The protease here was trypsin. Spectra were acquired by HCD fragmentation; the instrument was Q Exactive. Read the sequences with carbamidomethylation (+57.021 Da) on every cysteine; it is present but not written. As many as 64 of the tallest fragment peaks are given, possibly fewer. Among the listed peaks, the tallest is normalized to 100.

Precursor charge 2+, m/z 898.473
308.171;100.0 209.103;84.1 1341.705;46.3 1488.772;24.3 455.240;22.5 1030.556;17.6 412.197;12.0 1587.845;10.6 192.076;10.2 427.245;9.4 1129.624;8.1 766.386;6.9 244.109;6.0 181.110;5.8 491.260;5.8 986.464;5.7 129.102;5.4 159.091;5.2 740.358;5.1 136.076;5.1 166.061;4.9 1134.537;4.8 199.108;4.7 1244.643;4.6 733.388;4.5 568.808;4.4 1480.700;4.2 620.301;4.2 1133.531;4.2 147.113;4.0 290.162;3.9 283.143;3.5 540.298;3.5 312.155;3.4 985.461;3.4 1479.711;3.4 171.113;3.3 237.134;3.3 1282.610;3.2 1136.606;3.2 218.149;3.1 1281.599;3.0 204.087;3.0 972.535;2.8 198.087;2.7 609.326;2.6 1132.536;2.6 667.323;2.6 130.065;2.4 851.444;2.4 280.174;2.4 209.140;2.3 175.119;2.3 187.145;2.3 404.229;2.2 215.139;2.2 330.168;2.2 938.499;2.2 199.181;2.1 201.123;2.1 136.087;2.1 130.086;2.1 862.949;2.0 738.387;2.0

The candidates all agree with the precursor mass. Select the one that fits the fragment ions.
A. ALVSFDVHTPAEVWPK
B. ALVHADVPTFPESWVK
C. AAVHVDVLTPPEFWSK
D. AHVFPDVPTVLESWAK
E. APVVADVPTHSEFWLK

AHVFPDVPTVLESWAK, candidate D. The b and y ions that match come to 2 for A, 2 for B, 2 for C, 18 for D and 2 for E.

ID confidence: very high
Assigned peaks:
- 308.171: b3
- 209.103: b2
- 1341.705: y12
- 1488.772: y13
- 455.240: b4
- 1030.556: y9
- 1587.845: y14
- 427.245: a4
- 1129.624: y10
- 766.386: b7
- 181.110: a2
- 491.260: y4
- 129.102: y1-H2O
- 159.091: imm. W
- 199.108: int(PT)
- 1244.643: y11
- 733.388: y6
- 620.301: y5
- 147.113: y1
- 290.162: b3-H2O
- 540.298: int(PTVLE)
- 312.155: int(PDV)
- 171.113: int(PT-CO)
- 237.134: int(HV)
- 218.149: y2
- 609.326: int(PDVPTV)
- 667.323: b6
- 280.174: a3
- 209.140: int(HV-CO)
- 404.229: y3
- 330.168: int(LES)
- 201.123: y2-NH3
- 130.086: y1-NH3
- 862.949: y15++
- 738.387: a7